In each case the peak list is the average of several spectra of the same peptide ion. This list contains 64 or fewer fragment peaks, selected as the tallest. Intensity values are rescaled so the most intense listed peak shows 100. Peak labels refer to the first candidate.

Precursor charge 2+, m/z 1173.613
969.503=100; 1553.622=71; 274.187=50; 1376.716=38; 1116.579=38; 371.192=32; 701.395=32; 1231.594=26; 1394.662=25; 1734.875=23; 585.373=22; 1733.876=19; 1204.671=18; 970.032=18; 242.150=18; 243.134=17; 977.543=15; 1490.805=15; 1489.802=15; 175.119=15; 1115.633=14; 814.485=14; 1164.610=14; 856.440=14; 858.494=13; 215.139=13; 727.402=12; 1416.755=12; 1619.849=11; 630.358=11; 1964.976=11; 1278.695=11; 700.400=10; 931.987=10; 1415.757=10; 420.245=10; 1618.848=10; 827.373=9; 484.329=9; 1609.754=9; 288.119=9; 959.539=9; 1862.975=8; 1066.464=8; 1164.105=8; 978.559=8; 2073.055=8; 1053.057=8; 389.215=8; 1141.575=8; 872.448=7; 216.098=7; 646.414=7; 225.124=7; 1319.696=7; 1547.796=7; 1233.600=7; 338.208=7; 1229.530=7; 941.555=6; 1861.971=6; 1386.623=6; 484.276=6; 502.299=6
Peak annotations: y1 = 175.119, int. EL-28 = 215.139, b2-17 = 225.124, b2 = 242.150, int. EL = 243.134, y2 = 274.187, b3 = 371.192, y3 = 389.215, b4 = 484.276, y4 = 502.299, y5 = 630.358, y6 = 701.395, b6 = 727.402, y7 = 814.485, b7 = 856.440, y16^2 = 931.987, y8-18 = 959.539, y8 = 977.543, y8 iso1 = 978.559, y18^2 = 1053.057, b10 = 1141.575, p-18^2 = 1164.610, y13 = 1490.805, y14 = 1619.849, y15 = 1734.875, y16 = 1862.975, b18 = 2073.055
What it could be:
1. LQELKDELGDN[Deamidated]LYIAQLDVR 0.99
Modified residues: deamidation on N11
Bonds covered: 15 of 19
From protein: NADP-dependent 3-hydroxy acid dehydrogenase YdfG (ydfG, P39831)
Species: Escherichia coli
Order taken from the database: L1-Q2, L8-D10, N11-L12

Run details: The specimen is from Escherichia coli. Fragmentation by HCD.